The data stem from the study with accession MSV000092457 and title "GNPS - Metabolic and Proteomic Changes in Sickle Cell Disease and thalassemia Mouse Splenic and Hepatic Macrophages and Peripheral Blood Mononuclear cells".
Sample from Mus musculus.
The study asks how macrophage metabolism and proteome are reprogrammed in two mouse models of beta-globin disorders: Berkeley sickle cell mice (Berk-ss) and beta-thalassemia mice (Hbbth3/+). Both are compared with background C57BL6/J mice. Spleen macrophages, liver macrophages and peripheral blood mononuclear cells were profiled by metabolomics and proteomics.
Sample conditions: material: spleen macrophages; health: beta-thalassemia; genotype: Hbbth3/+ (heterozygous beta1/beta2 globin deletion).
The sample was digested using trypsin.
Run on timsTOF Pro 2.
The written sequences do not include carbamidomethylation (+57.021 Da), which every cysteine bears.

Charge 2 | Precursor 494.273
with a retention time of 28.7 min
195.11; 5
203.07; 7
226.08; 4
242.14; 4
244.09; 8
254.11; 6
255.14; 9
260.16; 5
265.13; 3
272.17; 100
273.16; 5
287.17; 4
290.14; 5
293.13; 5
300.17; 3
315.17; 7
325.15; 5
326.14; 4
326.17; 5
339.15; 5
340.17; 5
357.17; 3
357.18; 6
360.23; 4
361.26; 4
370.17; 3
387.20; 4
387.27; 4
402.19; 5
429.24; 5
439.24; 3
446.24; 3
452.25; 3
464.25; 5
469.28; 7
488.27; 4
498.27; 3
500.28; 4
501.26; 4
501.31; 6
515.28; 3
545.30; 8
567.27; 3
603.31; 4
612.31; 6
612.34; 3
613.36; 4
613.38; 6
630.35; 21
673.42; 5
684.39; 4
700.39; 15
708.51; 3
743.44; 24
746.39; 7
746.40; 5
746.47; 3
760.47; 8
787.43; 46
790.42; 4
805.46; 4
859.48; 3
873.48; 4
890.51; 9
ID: SLSSLLDPR (firm, 99%)
PTMs: none
Calculated mass: 986.5397 Da
Bond coverage: 6 of 8
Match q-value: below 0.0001
Organism: Mus musculus
Fragment annotation:
272.17: y(2)
787.43: y(7)
700.39: y(6)
255.14: y(2)-NH3
613.38: y(5)
357.18: b(4)-H2O
260.16: a(3)
326.17: int. LDP
488.27: b(5)
500.28: y(4)
387.20: y(3)
370.17: y(3)-NH3